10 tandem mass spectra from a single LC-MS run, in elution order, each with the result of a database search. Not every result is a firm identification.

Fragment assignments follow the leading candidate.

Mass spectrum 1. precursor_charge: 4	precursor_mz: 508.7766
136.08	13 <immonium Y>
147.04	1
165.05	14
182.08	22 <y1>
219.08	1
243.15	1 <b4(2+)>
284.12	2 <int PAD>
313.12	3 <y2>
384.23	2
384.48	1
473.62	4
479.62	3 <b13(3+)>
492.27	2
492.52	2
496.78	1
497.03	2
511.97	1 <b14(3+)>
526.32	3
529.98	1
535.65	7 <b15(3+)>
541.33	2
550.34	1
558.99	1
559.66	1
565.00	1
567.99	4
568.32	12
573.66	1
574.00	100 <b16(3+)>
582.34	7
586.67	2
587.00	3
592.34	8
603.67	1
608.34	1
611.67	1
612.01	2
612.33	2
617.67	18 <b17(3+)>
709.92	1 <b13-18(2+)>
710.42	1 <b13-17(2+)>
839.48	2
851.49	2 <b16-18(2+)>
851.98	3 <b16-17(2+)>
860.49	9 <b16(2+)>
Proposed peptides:
#1 ARTRPKARKQGVSPADMY - 0.90

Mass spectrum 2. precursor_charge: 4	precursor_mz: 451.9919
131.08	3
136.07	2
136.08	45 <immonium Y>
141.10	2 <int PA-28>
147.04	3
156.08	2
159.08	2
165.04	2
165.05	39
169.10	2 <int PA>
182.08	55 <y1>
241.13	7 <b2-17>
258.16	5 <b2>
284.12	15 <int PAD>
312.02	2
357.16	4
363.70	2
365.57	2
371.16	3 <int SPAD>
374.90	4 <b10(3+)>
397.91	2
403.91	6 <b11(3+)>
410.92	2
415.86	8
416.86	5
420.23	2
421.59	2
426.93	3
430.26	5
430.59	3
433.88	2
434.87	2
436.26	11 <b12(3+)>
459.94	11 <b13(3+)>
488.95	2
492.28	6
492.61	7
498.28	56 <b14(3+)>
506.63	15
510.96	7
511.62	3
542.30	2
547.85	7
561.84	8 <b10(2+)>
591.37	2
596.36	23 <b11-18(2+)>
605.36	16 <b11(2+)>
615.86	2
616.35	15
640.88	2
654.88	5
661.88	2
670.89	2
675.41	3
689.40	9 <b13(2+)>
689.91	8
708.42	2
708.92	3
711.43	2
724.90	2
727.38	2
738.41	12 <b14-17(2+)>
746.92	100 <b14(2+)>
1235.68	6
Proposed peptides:
#1 TRPKARKQGVSPADMY - 0.90

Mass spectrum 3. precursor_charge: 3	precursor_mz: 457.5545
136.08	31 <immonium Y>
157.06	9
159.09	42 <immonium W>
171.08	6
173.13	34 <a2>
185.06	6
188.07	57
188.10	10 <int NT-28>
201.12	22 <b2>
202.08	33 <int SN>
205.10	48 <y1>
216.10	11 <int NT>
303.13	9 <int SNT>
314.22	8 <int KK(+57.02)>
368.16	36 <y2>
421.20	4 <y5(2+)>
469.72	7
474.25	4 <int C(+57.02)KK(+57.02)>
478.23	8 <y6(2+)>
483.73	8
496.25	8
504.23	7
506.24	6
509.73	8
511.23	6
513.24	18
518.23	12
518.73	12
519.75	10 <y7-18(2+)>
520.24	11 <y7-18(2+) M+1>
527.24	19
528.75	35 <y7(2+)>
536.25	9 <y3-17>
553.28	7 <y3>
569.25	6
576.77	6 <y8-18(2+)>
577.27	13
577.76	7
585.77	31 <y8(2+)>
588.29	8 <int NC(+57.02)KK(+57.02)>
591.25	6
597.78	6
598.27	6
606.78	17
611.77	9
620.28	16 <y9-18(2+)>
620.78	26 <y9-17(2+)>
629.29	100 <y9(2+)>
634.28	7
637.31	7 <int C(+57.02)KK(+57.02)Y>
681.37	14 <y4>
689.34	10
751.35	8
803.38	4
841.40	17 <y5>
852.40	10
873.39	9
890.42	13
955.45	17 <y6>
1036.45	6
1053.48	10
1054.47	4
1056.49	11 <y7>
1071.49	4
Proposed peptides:
#1 LSNTNC(+57.02)KK(+57.02)YW - 0.60
#2 LSNTNC(+57.02)K(+57.02)KYW - 0.10
The site of the modification is ambiguous.

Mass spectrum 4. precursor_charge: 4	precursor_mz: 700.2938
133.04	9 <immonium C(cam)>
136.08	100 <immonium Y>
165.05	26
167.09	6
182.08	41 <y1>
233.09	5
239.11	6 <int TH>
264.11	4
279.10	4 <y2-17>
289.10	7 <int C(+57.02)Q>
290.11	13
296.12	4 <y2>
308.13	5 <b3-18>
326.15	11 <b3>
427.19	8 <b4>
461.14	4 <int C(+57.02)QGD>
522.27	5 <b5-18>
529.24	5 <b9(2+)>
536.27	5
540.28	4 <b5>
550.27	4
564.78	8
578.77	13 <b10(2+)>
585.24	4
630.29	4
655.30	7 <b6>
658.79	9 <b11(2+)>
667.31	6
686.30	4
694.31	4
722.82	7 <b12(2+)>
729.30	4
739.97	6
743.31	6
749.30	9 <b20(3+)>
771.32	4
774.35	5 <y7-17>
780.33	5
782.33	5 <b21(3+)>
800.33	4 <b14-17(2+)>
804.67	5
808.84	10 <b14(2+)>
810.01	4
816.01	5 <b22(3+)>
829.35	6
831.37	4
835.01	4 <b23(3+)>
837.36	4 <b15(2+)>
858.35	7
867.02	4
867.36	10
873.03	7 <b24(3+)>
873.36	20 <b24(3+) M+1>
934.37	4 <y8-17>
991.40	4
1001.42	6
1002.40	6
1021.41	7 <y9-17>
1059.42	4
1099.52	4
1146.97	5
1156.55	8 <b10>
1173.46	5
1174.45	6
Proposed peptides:
#1 STHTLDK(+57.02)C(+57.02)GVC(+57.02)QGDGSSC(+57.02)THVTGNY - 0.65

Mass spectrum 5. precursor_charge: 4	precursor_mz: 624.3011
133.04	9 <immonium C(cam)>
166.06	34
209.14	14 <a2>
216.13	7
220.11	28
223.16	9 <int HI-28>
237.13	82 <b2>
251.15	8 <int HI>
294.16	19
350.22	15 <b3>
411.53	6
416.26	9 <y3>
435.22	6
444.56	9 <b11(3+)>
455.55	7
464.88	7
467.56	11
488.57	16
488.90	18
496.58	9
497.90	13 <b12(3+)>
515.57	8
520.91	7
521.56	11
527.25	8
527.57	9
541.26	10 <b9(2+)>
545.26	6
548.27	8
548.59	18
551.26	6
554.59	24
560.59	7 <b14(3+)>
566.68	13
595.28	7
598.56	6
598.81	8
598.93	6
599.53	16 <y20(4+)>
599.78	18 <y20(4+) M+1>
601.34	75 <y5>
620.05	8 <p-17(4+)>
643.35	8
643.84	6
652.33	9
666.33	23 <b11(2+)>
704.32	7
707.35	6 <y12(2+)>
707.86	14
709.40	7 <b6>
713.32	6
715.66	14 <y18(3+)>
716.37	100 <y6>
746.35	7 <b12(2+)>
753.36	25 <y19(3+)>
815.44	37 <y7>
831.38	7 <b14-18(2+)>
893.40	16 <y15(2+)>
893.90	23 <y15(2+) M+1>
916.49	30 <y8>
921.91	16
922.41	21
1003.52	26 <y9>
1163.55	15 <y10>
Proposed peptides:
#1 VHISSK(+57.02)PC(+57.02)DLHC(+57.02)STVDGQRQL - 0.65

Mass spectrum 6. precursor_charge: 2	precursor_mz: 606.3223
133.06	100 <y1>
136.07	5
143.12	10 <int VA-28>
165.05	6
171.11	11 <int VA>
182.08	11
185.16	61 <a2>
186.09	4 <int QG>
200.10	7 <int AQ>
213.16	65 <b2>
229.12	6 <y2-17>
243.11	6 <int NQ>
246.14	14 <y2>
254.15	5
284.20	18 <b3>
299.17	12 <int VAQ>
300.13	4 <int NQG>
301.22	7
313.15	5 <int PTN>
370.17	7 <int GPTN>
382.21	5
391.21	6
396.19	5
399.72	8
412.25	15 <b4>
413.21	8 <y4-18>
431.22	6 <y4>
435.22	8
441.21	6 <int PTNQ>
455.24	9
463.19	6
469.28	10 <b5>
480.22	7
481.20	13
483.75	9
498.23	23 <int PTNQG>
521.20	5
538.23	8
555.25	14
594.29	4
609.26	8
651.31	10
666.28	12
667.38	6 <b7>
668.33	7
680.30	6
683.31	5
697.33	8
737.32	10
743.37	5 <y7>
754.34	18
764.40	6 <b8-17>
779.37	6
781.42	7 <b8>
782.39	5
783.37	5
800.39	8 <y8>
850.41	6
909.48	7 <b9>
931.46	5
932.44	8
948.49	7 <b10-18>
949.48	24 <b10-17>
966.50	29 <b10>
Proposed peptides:
#1 IVAQGPTNQGLN - 0.99

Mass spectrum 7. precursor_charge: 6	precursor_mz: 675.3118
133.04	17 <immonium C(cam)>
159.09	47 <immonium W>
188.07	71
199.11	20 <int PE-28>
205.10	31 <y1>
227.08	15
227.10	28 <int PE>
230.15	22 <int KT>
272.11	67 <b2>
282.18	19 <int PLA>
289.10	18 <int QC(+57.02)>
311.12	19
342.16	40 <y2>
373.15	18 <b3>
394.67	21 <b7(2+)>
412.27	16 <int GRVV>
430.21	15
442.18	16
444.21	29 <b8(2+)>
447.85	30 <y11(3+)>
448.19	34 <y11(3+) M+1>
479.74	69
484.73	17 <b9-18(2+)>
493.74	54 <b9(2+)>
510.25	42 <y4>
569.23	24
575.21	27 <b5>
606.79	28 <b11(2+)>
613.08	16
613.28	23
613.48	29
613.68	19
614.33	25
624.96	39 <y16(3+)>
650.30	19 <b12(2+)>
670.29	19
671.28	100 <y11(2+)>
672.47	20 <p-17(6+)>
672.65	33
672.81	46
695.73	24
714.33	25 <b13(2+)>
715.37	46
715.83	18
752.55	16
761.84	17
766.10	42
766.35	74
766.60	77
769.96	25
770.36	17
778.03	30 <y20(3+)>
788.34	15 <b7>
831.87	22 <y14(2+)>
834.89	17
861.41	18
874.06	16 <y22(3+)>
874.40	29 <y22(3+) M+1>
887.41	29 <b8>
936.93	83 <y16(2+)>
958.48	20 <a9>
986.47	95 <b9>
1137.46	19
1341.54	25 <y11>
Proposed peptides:
#1 C(+39.99)KTSDGRVVPESQC(+57.02)QTETKPLAIHPC(+57.02)GDKNC(+57.02)PAHW - 0.75

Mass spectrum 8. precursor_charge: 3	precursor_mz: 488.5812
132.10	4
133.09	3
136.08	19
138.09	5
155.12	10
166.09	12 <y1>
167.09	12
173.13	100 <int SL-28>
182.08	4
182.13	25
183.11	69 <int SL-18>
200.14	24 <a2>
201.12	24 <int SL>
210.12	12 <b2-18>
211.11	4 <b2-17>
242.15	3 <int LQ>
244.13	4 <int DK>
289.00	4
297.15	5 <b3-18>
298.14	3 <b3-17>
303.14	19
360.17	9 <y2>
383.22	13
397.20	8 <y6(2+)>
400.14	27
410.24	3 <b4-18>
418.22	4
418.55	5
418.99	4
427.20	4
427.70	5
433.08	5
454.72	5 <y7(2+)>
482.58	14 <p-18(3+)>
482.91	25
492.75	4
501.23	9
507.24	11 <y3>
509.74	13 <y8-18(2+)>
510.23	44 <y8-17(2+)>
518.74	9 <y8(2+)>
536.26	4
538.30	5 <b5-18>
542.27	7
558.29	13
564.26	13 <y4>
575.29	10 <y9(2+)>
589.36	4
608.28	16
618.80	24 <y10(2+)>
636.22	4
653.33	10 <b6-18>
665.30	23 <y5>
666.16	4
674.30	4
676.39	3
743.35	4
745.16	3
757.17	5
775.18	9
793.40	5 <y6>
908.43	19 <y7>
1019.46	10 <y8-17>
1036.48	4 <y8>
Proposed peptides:
#1 QVSLQDKTGFH(+57.02)F - 0.60
#2 QVSLQDK(+57.02)TGFHF - 0.10
The site of the modification is ambiguous.

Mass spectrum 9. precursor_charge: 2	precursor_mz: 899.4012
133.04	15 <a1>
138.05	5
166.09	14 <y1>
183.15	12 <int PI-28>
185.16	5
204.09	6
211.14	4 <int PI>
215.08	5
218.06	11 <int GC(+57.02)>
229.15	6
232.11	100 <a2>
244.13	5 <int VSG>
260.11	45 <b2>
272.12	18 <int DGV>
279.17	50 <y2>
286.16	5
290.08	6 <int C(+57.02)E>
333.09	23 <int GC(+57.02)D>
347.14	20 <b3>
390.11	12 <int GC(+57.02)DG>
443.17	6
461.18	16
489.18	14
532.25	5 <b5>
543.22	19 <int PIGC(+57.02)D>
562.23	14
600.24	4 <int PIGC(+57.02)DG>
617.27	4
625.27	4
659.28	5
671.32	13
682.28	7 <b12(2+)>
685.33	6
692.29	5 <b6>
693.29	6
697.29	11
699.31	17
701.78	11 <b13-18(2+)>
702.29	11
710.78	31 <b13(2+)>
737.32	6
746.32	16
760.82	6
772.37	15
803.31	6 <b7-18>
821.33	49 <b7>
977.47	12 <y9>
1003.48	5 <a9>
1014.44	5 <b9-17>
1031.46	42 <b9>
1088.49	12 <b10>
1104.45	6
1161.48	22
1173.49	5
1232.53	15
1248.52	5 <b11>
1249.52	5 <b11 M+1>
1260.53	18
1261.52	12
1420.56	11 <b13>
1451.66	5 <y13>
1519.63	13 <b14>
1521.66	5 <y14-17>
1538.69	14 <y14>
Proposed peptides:
#1 C(+57.02)VSGKC(+57.02)EPIGC(+57.02)DGVLF - 0.99

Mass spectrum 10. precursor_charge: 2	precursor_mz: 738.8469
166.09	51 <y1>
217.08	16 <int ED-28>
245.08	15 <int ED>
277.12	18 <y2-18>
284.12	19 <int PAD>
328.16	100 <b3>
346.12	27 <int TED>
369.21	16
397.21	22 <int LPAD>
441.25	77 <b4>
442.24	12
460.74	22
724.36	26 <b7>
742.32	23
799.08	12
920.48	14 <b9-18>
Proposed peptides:
#1 (+57.02)-VGNLPADITEDEF - 0.40

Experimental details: This one is from Mus musculus. Proteins were subjected to digestion with chymotrypsin. Which instrument and fragmentation? Q Exactive and HCD.